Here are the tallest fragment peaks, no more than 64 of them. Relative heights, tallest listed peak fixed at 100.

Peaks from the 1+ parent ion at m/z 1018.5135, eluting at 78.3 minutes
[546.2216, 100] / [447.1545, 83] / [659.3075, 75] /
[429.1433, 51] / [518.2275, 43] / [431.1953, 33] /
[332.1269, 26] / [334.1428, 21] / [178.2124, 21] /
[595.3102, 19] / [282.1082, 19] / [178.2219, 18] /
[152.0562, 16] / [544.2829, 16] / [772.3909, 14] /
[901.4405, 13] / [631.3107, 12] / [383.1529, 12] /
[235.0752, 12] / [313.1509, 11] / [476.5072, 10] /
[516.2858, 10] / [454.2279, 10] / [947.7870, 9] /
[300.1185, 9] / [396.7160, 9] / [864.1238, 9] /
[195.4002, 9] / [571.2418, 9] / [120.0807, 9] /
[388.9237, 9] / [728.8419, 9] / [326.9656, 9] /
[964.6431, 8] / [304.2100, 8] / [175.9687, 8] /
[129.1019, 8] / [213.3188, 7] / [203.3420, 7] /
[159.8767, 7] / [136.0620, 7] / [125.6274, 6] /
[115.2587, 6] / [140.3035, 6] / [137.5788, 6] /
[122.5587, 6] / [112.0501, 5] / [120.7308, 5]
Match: DPSM[Oxidation]VILEV (prob. 0.99)
Modifications: oxidation on M4
Formula: C44H75N9O16S
Monoisotopic mass: 1017.5052 Da
Matched intensity: 63%
Cleavages seen: 6 of 8
From protein: Anaphase-promoting complex subunit 2 (ANAPC2, Q9UJX6)
Residues: 411-419
Precursor neutral mass: 1017.506 Da
Order not fixed by the main ion series: D1-S3
Identified fragments:
[546.2216, 100] b5 / [447.1545, 83] b4 / [659.3075, 75] b6 /
[429.1433, 51] b4-18 / [518.2275, 43] a5 / [431.1953, 33] internal PSM[Oxidation]V /
[332.1269, 26] internal PSM[Oxidation] / [334.1428, 21] internal SM[Oxidation]V / [178.2124, 21] n/a /
[595.3102, 19] b6-64 / [282.1082, 19] n/a / [178.2219, 18] n/a /
[152.0562, 16] n/a / [544.2829, 16] internal PSM[Oxidation]VI / [772.3909, 14] b7 /
[901.4405, 13] b8 / [631.3107, 12] a6 / [383.1529, 12] n/a /
[235.0752, 12] internal SM[Oxidation] / [313.1509, 11] n/a / [476.5072, 10] n/a /
[516.2858, 10] n/a / [454.2279, 10] n/a / [947.7870, 9] n/a /
[300.1185, 9] b3 / [396.7160, 9] n/a / [864.1238, 9] n/a /
[195.4002, 9] n/a / [571.2418, 9] n/a / [120.0807, 9] n/a /
[388.9237, 9] n/a / [728.8419, 9] n/a / [326.9656, 9] n/a /
[964.6431, 8] n/a / [304.2100, 8] n/a / [175.9687, 8] n/a /
[129.1019, 8] n/a / [213.3188, 7] n/a / [203.3420, 7] n/a /
[159.8767, 7] n/a / [136.0620, 7] n/a / [125.6274, 6] n/a /
[115.2587, 6] n/a / [140.3035, 6] n/a / [137.5788, 6] n/a /
[122.5587, 6] n/a / [112.0501, 5] n/a / [120.7308, 5] n/a

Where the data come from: Sample: Homo sapiens. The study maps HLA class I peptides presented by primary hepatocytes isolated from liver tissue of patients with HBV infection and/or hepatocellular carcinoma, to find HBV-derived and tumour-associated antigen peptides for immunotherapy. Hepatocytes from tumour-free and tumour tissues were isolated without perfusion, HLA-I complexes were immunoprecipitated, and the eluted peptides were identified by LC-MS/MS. The sample: extract: HLA-I bound peptides (immunoprecipitation). Which protease was used? None; the peptides were measured undigested. Mass spectrometer: Orbitrap Fusion Lumos. Fragmentation method: HCD.